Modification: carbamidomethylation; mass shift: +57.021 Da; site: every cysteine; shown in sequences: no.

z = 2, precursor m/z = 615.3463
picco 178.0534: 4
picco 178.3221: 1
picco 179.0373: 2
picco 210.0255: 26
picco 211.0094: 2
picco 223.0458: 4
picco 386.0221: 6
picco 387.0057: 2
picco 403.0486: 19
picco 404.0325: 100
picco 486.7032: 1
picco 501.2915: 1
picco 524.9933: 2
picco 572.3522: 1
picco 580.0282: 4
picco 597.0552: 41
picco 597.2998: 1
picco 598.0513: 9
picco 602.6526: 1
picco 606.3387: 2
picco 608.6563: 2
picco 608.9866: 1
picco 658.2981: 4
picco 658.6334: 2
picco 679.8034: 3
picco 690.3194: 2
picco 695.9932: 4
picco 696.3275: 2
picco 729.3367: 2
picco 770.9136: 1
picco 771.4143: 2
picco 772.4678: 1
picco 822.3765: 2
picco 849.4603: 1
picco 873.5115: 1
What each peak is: 501.29 = y9^2, 572.35 = y5, 606.34 = p-H2O^2, 772.47 = y7, 873.51 = y8
Candidates, best first:
1) IDQTSINLIGR (90%)
PTMs: none | Monoisotopic mass: 1228.6776 Da | Precursor mass error: +0.4 ppm | Matched intensity: 3% | Bond coverage: 4 of 10 | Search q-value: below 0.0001 | Residues whose order the peaks leave open: I1-D2, S5-I6, N7-R11

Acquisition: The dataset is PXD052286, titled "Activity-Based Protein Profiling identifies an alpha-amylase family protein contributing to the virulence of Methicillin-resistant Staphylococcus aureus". Sample from Staphylococcus aureus. The sample: strain: USA300 JE2; material: cells; medium: tryptic soy agar with 100 mM MgCl2; time: 24 h growth; extract: streptavidin enrichment of probe-labelled proteins. Proteolysis was carried out with trypsin. The instrument in this experiment was LTQ Orbitrap; ions were fragmented by CID.